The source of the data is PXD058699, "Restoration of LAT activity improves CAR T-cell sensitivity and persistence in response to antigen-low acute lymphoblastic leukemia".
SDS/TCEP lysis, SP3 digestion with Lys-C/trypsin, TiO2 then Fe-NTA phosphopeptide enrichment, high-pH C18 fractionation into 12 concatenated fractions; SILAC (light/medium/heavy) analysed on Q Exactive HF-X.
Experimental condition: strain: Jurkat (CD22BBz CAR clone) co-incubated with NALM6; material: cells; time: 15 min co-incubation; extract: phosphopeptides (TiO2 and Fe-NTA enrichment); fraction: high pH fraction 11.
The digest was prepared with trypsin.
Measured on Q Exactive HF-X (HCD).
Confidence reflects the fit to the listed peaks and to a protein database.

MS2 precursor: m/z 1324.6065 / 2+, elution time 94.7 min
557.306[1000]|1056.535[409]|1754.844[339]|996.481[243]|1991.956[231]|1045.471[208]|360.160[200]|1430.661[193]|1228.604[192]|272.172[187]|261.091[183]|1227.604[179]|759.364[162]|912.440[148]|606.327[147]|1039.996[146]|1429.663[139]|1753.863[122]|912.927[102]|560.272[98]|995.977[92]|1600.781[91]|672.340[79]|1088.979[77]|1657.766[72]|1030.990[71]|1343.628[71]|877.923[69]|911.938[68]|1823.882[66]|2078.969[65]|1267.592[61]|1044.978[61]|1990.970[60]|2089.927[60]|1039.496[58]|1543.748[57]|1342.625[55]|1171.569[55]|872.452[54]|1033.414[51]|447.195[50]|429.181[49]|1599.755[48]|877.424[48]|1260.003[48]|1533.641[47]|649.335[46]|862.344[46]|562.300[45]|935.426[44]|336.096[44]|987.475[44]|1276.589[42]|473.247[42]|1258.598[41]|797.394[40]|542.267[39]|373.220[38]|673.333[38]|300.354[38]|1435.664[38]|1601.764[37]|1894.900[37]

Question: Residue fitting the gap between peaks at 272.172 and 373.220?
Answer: gap=101.048; residue=threonine (T); residue mass=101.048

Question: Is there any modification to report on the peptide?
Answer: Yes, it carries phosphorylation on S8.

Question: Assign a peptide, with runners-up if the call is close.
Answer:
1. MEVLSPAS(+79.97)PGGLSDGNPSLSDPSTPR [99%]

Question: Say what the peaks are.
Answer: {"b2": 261.091, "y2": 272.172, "internal PAS(+79.97)": 336.096, "b3": 360.160, "y3": 373.220, "b4": 473.247, "b5-H2O": 542.267, "y5": 557.306, "b5": 560.272, "y6": 672.340, "y7": 759.364, "b8-H3PO4": 797.394, "y8": 872.452, "y18^2": 877.424, "y18^2+i": 877.923, "y19-H3PO4^2": 911.938, "y19-H3PO4^2+i": 912.440, "y21-H3PO4^2": 995.977, "y10-NH3": 1039.496, "y21^2": 1044.978, "y10": 1056.535, "y12": 1227.604, "y12+i": 1228.604, "y13": 1342.625, "y13+i": 1343.628, "y14": 1429.663, "y14+i": 1430.661, "y16": 1599.755, "y21-H3PO4": 1990.970}

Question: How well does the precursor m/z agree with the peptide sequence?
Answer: Calculated m/z 1324.5991 implies an error of +5.6 ppm.

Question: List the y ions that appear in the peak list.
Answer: y2, y3, y5, y6, y7, y8, y10, y12, y13, y14, y16, y18 and y21.

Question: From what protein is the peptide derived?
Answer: Myb/SANT-like DNA-binding domain-containing protein 2 (MSANTD2, Q6P1R3), residues 20 to 45.

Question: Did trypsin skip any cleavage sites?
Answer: None present.